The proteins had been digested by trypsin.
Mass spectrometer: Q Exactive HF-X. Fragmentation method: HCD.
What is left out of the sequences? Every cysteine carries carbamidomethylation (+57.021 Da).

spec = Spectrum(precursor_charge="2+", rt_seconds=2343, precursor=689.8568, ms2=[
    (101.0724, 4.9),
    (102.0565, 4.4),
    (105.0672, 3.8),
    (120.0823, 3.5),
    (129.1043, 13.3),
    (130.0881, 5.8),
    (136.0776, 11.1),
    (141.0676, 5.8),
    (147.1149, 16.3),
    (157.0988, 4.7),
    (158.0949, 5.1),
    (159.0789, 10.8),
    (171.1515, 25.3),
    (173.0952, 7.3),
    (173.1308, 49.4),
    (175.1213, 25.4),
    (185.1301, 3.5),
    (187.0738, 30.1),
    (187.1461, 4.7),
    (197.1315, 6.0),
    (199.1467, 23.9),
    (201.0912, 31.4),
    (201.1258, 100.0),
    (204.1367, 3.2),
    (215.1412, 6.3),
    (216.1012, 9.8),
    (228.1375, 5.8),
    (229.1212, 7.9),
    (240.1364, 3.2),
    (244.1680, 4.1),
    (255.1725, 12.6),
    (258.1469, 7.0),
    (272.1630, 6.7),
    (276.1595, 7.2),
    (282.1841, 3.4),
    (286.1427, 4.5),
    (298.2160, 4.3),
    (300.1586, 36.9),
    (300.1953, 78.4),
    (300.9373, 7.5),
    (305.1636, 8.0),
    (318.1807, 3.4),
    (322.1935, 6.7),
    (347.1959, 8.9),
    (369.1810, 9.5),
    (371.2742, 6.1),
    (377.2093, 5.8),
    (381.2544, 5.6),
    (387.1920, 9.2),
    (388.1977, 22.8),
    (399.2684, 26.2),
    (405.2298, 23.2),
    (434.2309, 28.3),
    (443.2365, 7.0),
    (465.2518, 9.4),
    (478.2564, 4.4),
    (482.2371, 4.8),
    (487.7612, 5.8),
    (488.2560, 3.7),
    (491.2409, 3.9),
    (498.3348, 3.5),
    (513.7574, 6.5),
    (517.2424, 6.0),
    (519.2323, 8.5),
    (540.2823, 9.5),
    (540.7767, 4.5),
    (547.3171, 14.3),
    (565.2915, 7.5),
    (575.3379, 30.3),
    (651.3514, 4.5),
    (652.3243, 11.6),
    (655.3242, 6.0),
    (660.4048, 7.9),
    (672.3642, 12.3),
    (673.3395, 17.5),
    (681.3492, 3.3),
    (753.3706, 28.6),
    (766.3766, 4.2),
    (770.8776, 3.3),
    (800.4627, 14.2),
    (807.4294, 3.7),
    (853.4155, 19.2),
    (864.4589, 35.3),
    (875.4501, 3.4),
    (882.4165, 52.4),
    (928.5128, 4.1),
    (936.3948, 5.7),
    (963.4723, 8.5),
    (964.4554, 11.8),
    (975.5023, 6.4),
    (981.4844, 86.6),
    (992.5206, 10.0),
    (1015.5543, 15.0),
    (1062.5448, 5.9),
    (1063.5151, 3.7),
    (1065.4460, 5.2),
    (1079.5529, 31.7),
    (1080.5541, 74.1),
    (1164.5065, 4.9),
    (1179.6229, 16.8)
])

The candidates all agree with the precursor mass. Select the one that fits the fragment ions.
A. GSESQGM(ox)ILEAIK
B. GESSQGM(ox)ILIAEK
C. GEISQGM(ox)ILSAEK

Option C. Matching b and y ions: 1 for A, 4 for B and 14 for C.

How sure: confident
What each peak is: 147.1149 (y1), 276.1595 (y2), 347.1959 (y3), 434.2309 (y4), 547.3171 (y5), 660.4048 (y6), 807.4294 (y7), 864.4589 (y8), 992.5206 (y9), 1079.5529 (y10), 540.2823 (y10(2+)), 187.0738 (b2), 300.1586 (b3), 387.1920 (b4), 129.1043 (y1-H2O), 130.0881 (y1-NH3), 258.1469 (y2-H2O), 322.1935 (y6-NH3(2+)), 800.4627 (y8-CH4SO), 975.5023 (y9-NH3), 487.7612 (y9-H2O(2+)), 488.2560 (y9-NH3(2+)), 1015.5543 (y10-CH4SO), 369.1810 (b4-H2O), 159.0789 (a2), 272.1630 (a3), 681.3492 (prec-NH3(2+)), 101.0724 (imm Q), 102.0565 (imm E)
Probable second peptide in the scan: SLVVVETSSTTEK (2+, m/z 690.38): 201.1258 (b2), 300.1953 (b3), 377.2093 (y3), 399.2684 (b4), 478.2564 (y4), 498.3348 (b5), 565.2915 (y5), 652.3243 (y6), 753.3706 (y7), 882.4165 (y8), 981.4844 (y9), 1080.5541 (y10), 1179.6229 (y11)